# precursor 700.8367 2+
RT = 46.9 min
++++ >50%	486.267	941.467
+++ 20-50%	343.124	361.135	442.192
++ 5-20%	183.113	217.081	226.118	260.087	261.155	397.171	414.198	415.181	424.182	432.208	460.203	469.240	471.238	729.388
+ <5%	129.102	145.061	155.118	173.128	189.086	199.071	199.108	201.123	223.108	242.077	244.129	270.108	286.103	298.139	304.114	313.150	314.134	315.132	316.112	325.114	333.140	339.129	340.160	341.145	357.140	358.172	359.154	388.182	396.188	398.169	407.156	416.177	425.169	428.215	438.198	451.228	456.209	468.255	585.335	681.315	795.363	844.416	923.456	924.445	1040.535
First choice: GSDTVPDGSVPQNK [0.99]
Modified residues: none
Mass error: +0.6 ppm
Explained intensity: 84%
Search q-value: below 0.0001
Neutral mass: 1399.659 Da
Order not shown by the fragments: G1-S2, G8-S9, P11-Q12, N13-K14
Annotation: 261.155 y2; 486.267 y4; 585.335 y5; 729.388 y7; 844.416 y8; 941.467 y9; 471.238 y9²⁺; 1040.535 y10; 145.061 b2; 260.087 b3; 361.135 b4; 460.203 b5; 129.102 y1-H2O; 244.129 y2-NH3; 468.255 y4-H2O; 469.240 y4-NH3; 414.198 y8-NH3²⁺; 923.456 y9-H2O; 924.445 y9-NH3; 242.077 b3-H2O; 343.124 b4-H2O; 442.192 b5-H2O; 333.140 a4; 432.208 a5; 173.128 internal-TV-CO; 183.113 internal-TV-H2O; 189.086 internal-DT-CO; 199.071 internal-DT-H2O; 201.123 internal-TV; 217.081 internal-DT; 226.118 internal-PQ; 270.108 internal-PDG; 286.103 internal-SDT-H2O; 304.114 internal-SDT; 340.160 internal-PQN; 357.140 internal-PDGS; 359.154 internal-DGSV; 456.209 internal-PDGSV

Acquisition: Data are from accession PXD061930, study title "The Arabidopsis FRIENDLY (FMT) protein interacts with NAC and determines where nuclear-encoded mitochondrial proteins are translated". Taxon: Arabidopsis thaliana. Enzyme: trypsin. Recorded on Q Exactive Plus.